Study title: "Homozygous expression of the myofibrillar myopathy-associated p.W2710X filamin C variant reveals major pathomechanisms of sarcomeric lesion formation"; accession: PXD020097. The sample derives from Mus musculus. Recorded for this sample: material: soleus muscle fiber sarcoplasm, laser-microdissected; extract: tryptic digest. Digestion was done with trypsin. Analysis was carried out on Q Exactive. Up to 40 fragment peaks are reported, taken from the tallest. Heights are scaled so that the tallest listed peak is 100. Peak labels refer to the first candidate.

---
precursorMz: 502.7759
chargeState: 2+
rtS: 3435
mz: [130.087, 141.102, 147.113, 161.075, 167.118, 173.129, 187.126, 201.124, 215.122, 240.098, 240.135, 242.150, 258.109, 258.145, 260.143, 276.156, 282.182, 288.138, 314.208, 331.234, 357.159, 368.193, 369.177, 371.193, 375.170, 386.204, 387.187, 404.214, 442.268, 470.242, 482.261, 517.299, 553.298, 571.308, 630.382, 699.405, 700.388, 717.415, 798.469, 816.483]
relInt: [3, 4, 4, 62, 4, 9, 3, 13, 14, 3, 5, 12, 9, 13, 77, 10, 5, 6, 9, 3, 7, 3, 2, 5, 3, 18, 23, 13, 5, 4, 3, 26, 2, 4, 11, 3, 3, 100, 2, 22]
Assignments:
- 130.087: y1-NH3
- 147.113: y1
- 161.075: a1
- 173.129: int SL-CO
- 201.124: int SL
- 240.098: int QE-H2O
- 242.150: int LQ
- 258.109: int QE
- 258.145: y2-H2O
- 260.143: a2
- 276.156: y2
- 288.138: b2
- 314.208: int SLL
- 357.159: b3-H2O
- 371.193: int LQE
- 375.170: b3
- 386.204: y3-H2O
- 387.187: y3-NH3
- 404.214: y3
- 442.268: int SLLQ
- 470.242: b4-H2O
- 517.299: y4
- 630.382: y5
- 699.405: y6-H2O
- 700.388: y6-NH3
- 717.415: y6
- 798.469: y7-H2O
- 816.483: y7
Shortlist:
1) [Carbamidomethyl]-MVSLLQEK (medium, 80%)
2) M[Carbamidomethyl]VSLLQEK (very low, 10%)
The fragments leave the site open.